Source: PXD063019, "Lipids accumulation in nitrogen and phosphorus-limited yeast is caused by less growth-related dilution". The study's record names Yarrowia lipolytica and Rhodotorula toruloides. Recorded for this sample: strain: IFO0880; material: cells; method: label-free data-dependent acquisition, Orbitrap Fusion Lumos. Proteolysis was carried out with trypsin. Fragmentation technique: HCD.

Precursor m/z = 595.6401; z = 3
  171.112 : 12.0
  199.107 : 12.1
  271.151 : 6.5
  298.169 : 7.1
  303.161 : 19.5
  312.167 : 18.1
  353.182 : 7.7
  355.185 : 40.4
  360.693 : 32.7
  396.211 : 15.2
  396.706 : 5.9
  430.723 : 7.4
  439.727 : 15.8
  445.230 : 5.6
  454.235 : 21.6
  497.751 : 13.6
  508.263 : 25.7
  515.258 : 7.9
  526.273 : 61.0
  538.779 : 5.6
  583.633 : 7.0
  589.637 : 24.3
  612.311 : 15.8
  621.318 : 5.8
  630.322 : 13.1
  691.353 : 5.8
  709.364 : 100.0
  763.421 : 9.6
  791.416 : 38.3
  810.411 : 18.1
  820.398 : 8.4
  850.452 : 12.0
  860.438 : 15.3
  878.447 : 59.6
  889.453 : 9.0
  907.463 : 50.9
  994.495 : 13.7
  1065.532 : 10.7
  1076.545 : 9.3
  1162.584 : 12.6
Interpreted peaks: 515.258 (y5) | 612.311 (y6 +P) | 709.364 (y7 +P) | 355.185 (y7++) | 810.411 (y8 +T) | 907.463 (y9 +P) | 454.235 (y9++) | 994.495 (y10 +S) | 497.751 (y10++) | 1065.532 (y11 +A) | 1162.584 (y12 +P) | 630.322 (y13++ +P) | 271.151 (b2 +NR) | 526.273 (b5 +PAS) | 312.167 (b6++ +P) | 360.693 (b7++ +P) | 791.416 (b8 +A) | 396.211 (b8++) | 878.447 (b9 +S) | 439.727 (b9++) | 1076.545 (b11 +PT) | 538.779 (b11++) | 691.353 (y7-H2O) | 396.706 (y8-H2O++) | 889.453 (y9-H2O) | 445.230 (y9-H2O++) | 621.318 (y13-H2O++) | 508.263 (b5-H2O) | 860.438 (b9-H2O) | 430.723 (b9-H2O++) | 763.421 (a8) | 850.452 (a9) | 589.637 (precursor-H2O+++) | 171.112 (int(PT-CO)) | 199.107 (int(PT)) | 353.182 (int(PASP))
Proposed peptides:
- NRPASPPASPTPPHGSSK (prob. 99%)
Modifications: none; Chemical formula: C76H121N25O25; Calculated monoisotopic mass: 1783.8965 Da; Mass error: +1.1 ppm; Cleavages seen: 10 of 17; From protein: Voltage gated chloride channel domain-containing protein (FGENESH: predicted gene_8.508, A0A0K3CJH0); Residues whose order the peaks leave open: N1-R2, P3-S5, H14-K18